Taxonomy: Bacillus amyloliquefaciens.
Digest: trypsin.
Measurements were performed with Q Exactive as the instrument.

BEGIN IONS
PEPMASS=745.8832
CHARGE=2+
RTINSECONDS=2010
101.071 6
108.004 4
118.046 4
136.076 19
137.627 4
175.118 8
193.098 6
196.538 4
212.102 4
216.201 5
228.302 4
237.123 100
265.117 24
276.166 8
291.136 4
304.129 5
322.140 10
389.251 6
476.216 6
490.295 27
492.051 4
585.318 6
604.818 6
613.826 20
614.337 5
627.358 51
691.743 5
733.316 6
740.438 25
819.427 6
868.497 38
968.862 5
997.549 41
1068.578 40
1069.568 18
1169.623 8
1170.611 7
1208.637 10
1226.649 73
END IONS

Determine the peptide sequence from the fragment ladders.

The precursor, m/z 745.8832 with charge state 2+, has neutral mass 1489.752 Da.

From the C-terminus, the y series, with water plus one proton (19.018) as its origin:
y1 175.118: +156.100 = R
y2 276.166: +101.048 = T
y3 389.251: +113.085 = L/I
y4 490.295: +101.044 = T
y5 627.358: +137.063 = H
y6 740.438: +113.080 = L/I
y7 868.497: +128.059 = Q
y8 997.549: +129.052 = E
y9 1068.578: +71.029 = A
y10 1169.623: +101.045 = T
y11 1226.649: +57.026 = G
Spacing between the final y ion and MH+: 264.11 = maybe T + Y; order not shown

Stepping through the b ions from the N-terminus, beginning from a proton (1.007):
b2 265.117: +264.110 = maybe T + Y; order not shown
b3 322.140: +57.023 = G

Combined: [264.110]GTAEQLHTLTR. These steps give only the mass of each gap. I and L are not distinguished.

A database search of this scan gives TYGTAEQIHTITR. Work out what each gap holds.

264.110 Da is TY, whose residues add up to 264.111.
Whole peptide: calculated 1489.753 Da, measured 1489.752.

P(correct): 99%
Ion assignments: {"Imm-Q": 101.071, "Imm-Y": 136.076, "y_1+": 175.118, "a_2+": 237.123, "b_2+": 265.117, "y_2+": 276.166, "b_3-H2O+": 304.129, "b_3+": 322.140, "y_3+": 389.251, "b_5-H2O+": 476.216, "y_4+": 490.295, "y_10++": 585.318, "y_11-H2O++": 604.818, "y_11++": 613.826, "y_5+": 627.358, "b_7-H2O+": 733.316, "y_6+": 740.438, "y_7+": 868.497, "y_8+": 997.549, "y_9+": 1068.578, "y_10+": 1169.623, "y_11-H2O+": 1208.637, "y_11+": 1226.649}